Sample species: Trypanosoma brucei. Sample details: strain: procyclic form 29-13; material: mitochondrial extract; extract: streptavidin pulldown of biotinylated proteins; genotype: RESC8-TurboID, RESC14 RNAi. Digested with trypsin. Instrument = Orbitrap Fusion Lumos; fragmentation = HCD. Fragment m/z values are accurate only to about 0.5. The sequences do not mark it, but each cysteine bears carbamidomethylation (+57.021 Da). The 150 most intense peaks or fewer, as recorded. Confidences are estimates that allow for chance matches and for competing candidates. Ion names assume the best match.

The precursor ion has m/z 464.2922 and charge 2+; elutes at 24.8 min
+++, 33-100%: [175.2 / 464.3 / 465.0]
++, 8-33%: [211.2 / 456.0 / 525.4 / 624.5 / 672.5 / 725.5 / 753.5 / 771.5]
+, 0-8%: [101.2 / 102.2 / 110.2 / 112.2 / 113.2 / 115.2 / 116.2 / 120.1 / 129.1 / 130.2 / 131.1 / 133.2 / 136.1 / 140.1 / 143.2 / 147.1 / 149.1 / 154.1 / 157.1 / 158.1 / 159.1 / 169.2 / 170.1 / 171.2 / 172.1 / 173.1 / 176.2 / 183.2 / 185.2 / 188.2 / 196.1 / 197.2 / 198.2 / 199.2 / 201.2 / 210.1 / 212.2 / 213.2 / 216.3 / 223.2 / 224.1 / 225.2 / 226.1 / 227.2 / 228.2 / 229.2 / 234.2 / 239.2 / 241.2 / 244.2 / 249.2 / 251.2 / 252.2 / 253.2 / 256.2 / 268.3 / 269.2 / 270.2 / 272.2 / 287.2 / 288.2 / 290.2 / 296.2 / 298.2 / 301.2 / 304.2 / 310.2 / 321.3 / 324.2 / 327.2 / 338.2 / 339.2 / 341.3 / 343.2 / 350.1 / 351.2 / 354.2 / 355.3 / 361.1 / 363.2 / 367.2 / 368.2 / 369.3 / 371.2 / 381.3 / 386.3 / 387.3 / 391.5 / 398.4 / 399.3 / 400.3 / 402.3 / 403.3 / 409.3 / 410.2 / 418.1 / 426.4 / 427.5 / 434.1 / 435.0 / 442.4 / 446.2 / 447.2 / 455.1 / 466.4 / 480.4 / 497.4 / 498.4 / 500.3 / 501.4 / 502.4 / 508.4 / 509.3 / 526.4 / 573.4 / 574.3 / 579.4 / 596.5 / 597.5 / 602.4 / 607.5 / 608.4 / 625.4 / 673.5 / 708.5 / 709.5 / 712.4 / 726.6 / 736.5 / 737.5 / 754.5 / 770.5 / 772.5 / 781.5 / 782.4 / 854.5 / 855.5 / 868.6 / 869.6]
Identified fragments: 175.2 = y1; 304.2 = y2; 403.3 = y3; 502.4 = y4; 573.4 = y5; 672.5 = y6; 771.5 = y7; 256.2 = b2; 355.3 = b3; 426.4 = b4; 525.4 = b5; 624.5 = b6; 753.5 = b7; 157.1 = y1-H2O; 239.2 = b2-NH3; 338.2 = b3-NH3; 409.3 = b4-NH3; 508.4 = b5-NH3; 607.5 = b6-NH3; 736.5 = b7-NH3; 129.1 = a1; 228.2 = a2; 497.4 = a5; 596.5 = a6; 725.5 = a7; 410.2 = b4-NH3 iso1; 427.5 = b4 iso1; 509.3 = b5-NH3 iso1; 526.4 = b5 iso1; 574.3 = y5 iso1; 608.4 = b6-NH3 iso1; 625.4 = b6 iso1; 673.5 = y6 iso1; 772.5 = y7 iso1
Call: RVVAVVER (prob. 99%)
PTMs: none
Theoretical neutral mass: 926.5661 Da
Error: +4.0 ppm
Explained intensity: 32%
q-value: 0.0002
Precursor neutral mass: 926.570 Da
Residues whose order the peaks leave open: none